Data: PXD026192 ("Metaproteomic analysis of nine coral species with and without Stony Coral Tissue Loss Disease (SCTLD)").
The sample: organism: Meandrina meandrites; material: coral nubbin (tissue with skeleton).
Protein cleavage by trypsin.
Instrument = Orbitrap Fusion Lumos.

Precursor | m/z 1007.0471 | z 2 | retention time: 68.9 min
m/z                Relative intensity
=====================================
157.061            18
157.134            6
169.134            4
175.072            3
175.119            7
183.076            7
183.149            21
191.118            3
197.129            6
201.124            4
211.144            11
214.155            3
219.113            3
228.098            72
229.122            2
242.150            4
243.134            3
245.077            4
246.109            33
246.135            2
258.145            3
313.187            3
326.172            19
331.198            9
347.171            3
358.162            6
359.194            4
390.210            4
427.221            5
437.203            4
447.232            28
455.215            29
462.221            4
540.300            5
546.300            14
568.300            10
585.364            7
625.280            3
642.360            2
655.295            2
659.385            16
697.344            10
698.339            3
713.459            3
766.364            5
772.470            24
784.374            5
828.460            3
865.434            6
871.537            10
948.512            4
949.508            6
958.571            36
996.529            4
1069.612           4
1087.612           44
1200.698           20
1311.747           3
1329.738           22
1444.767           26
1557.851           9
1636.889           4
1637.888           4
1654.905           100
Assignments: 175.119 [y1 +R] | 390.210 [y4 +GGT] | 447.232 [y5 +G] | 546.300 [y6 +V] | 659.385 [y7 +L] | 772.470 [y8 +I] | 871.537 [y9 +V] | 958.571 [y10 +S] | 1087.612 [y11 +E] | 1200.698 [y12 +I] | 1329.738 [y13 +E] | 1444.767 [y14 +D] | 1557.851 [y15 +L] | 1654.905 [y16 +P] | 175.072 [b2 +SS] | 246.109 [b3 +A] | 359.194 [b4 +I] | 642.360 [y7-NH3] | 1069.612 [y11-H2O] | 1636.889 [y16-H2O] | 1637.888 [y16-NH3] | 157.061 [b2-H2O] | 228.098 [b3-H2O] | 331.198 [a4] | 183.149 [int. IP-CO] | 211.144 [int. IP] | 243.134 [int. EI] | 245.077 [int. DE] | 326.172 [int. PLD] | 358.162 [int. LDE] | 455.215 [int. PLDE] | 568.300 [int. PLDEI] | 697.344 [int. PLDEIE]
Possible identities: {"SSAIPLDEIESVILVGGGTR": 0.99}
Modifications: none
Elemental formula: C87H149N23O31
Bonds covered: 16 of 19
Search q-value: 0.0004
Neutral mass: 2012.080 Da
Order not fixed by the main ion series: G17-T19